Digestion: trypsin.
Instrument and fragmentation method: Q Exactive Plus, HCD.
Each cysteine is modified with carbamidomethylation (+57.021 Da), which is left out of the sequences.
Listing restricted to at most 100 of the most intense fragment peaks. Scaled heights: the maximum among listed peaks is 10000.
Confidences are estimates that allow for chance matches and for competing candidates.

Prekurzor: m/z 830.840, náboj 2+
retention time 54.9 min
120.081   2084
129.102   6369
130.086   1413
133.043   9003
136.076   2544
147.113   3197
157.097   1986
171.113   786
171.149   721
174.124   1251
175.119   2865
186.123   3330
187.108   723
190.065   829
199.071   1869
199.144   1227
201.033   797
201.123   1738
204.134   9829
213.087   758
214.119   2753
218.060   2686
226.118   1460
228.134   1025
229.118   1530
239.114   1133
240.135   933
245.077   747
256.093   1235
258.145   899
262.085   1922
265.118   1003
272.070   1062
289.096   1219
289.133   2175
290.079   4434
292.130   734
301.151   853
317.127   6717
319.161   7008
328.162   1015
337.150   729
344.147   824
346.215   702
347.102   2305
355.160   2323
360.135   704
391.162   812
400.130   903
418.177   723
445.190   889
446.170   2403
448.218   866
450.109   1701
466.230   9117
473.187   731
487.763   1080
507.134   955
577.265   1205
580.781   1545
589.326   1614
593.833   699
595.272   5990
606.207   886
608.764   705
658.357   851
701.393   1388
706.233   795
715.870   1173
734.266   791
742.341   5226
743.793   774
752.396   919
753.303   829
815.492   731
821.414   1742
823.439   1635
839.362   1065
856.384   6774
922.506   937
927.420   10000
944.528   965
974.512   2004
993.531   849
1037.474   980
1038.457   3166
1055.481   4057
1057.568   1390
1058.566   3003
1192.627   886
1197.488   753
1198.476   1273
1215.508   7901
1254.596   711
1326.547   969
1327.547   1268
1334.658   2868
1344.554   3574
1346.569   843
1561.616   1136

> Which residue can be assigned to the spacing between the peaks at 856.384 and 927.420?
The spacing comes out at 71.036. That corresponds to alanine (A), residue mass 71.037.

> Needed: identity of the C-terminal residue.
Lysine, written K.

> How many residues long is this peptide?
Residues: 14.

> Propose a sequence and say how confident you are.
VGCECQANFEFDGK
How sure: 99%
Competing matches: none

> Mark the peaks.
147.11 is y1, 204.13 is y2, 319.16 is y3, 466.23 is y4, 595.27 is y5, 742.34 is y6, 856.38 is y7, 927.42 is y8, 1055.48 is y9, 1215.51 is y10, 1344.55 is y11, 1561.62 is y13, 157.10 is b2, 317.13 is b3, 446.17 is b4, 606.21 is b5, 734.27 is b6, 130.09 is y1-NH3, 186.12 is y2-H2O, 187.11 is y2-NH3, 301.15 is y3-H2O, 448.22 is y4-H2O, 577.27 is y5-H2O, 839.36 is y7-NH3, 1037.47 is y9-H2O, 1038.46 is y9-NH3, 1198.48 is y10-NH3, 1326.55 is y11-H2O, 743.79 is y12-H2O 2+, 129.10 is a2, 289.13 is a3, 418.18 is a4, 190.07 is int GC-CO, 218.06 is int GC, 262.09 is int CE-CO, 272.07 is int CE-H2O, 289.10 is int CQ, 290.08 is int CE, 347.10 is int GCE, 360.14 is int CQA, 391.16 is int NFE, 450.11 is int CEC, 507.13 is int GCEC, 120.08 is imm F, 133.04 is imm C(cam), 1327.55 is y11-H2O 13C